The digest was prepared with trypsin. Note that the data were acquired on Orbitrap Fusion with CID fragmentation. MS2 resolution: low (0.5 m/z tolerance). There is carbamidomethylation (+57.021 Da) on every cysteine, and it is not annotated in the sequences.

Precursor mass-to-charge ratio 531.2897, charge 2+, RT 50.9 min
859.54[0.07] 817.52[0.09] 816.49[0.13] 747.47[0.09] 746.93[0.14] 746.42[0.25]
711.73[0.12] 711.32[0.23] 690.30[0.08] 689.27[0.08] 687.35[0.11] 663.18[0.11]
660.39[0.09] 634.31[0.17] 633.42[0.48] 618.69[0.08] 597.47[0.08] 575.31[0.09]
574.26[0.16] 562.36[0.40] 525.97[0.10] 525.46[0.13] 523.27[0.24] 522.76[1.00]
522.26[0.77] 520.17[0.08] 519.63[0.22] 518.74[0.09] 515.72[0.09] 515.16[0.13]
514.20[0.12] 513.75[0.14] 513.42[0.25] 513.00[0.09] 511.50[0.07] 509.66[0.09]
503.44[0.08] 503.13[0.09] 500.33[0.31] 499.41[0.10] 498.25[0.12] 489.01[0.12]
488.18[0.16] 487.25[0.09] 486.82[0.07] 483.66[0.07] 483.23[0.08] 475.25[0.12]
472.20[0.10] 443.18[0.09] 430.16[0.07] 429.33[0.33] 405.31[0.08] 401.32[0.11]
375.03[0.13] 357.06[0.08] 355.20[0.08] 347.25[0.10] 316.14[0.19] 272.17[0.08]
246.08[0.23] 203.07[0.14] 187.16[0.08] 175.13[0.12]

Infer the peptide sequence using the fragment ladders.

Precursor m/z = 531.2897, charge = 2+, neutral mass = 1060.565 Da.

The y ladder begins at 19.018 (water plus a proton) and is read from the C-terminus:
y2 246.08: +227.06 = possibly A + R, or K/Q + V, or L/I + N
y3 347.25: +101.17 = T
y4 475.25: +128.00 = K/Q
y5 562.36: +87.11 = S
y6 633.42: +71.06 = A
y7 746.42: +113.00 = L/I
End of the y ladder to MH+: 315.15 = possibly E + W

Start at 1.007 (a proton) and follow the b series from the N-terminus:
b2 203.07: +202.06 = possibly A + M, or D + S, or T + T
b3 316.14: +113.07 = L/I
b4 429.33: +113.19 = L/I
b5 500.33: +71.00 = A
b ion 816.49: +316.16 = possibly C(+57.02) + R
From the last b ion up to MH+ less water: 227.07 = possibly A + R, or K/Q + V, or L/I + N

Putting the steps together: <gap 202.06>LLAS(K/Q)T<gap 227.06>. This is not a full sequence. L stands for leucine or isoleucine, which have the same mass.

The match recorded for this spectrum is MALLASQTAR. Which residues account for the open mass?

MA accounts for the 202.06 gap (calc. 202.078).
AR accounts for the 227.06 gap (calc. 227.138).
Calculated mass 1060.570 Da; observed 1060.565 Da.

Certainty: 99%
Annotation: y1 or a2 175.13, b2 203.07, y2 246.08, b3 316.14, y3 347.25, a4 401.32, b4 429.33, b4 iso1 430.16, y4 475.25, b5 500.33, precursor-18^2 522.26, y5 562.36, y6 633.42, y6 iso1 634.31, y7 746.42, b8 816.49, b8 iso1 817.52